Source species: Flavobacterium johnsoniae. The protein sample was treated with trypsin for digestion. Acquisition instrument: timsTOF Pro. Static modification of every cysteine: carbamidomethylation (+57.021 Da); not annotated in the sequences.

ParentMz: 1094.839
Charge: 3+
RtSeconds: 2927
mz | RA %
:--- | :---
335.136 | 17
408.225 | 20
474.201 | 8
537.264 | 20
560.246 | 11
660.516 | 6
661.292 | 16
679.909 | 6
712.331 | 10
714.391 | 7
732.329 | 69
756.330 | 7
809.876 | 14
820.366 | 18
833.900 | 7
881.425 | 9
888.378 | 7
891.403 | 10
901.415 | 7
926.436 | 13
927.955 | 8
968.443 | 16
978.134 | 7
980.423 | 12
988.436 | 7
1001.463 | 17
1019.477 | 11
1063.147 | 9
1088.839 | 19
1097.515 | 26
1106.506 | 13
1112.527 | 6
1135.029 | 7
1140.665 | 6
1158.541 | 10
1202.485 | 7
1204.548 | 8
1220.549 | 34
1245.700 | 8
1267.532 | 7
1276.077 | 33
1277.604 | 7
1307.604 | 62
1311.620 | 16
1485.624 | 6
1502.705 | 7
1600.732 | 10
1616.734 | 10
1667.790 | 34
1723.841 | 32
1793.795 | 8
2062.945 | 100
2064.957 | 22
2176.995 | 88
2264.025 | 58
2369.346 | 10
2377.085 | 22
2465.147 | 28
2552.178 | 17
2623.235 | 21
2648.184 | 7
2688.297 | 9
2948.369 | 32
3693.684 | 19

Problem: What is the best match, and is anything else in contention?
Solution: GYNPQTASSLSNPNAGGPFDPLESNMVEFGGK, probability 0.99

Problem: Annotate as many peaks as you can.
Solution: y4 (408.225); y5 (537.264); y8 (881.425); y9 (968.443); y10 (1097.515); y12 (1307.604); y15^2+ (833.900); y18^2+ (926.436); y20 (2062.945); y21 (2176.995); y22 (2264.025); y23 (2377.085); y25^2+ (1276.077); y26^2+ (1311.620); y29 (2948.369); b3 (335.136); b5 (560.246); b6 (661.292); b7 (732.329); b10 (1019.477); b11 (1106.506); b12 (1220.549); b15 (1502.705); b17 (1616.734); b9-H2O (888.378); b10-H2O (1001.463); prec-H2O^3+ (1088.839); internal NMVE (474.201)

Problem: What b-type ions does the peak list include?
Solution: b3, b5, b6, b7, b10, b11, b12, b15 and b17.

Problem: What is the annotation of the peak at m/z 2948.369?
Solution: What appears at m/z 2948.369 is y29, namely the last 29 residues (PQTASSLSNPNAGGPFDPLESNMVEFGGK), charge 1+.

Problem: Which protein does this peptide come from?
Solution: Iron complex outermembrane recepter protein (SAMN05444388_11214, A0A1M5TRN1), residues 596 to 627.